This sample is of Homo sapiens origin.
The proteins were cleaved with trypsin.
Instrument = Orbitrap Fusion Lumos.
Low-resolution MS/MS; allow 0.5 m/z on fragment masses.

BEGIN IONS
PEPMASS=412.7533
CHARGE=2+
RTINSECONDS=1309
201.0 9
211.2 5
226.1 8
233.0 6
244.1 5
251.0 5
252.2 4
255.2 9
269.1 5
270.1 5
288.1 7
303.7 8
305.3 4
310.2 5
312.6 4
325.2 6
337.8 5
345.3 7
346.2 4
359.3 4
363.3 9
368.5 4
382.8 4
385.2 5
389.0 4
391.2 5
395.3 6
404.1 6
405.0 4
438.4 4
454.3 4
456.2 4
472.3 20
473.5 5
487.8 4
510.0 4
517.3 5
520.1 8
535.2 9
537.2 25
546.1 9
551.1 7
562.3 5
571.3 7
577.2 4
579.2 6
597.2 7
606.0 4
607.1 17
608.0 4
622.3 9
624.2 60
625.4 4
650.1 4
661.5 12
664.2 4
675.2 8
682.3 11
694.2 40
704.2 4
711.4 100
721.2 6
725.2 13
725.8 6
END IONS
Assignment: (+42.01)-AGGVLPLR (prob. 85%)
Modified residues: acetylation on the N-terminus; Monoisotopic mass: 823.4916 Da; Intensity explained: 24%; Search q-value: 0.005; Organism: Homo sapiens; Observed mass: 823.492 Da
Ion assignments: 288.1 is y2+ +LR, 385.2 is y3+ +P, 711.4 is y7+, 537.2 is b6+, 622.3 is a7+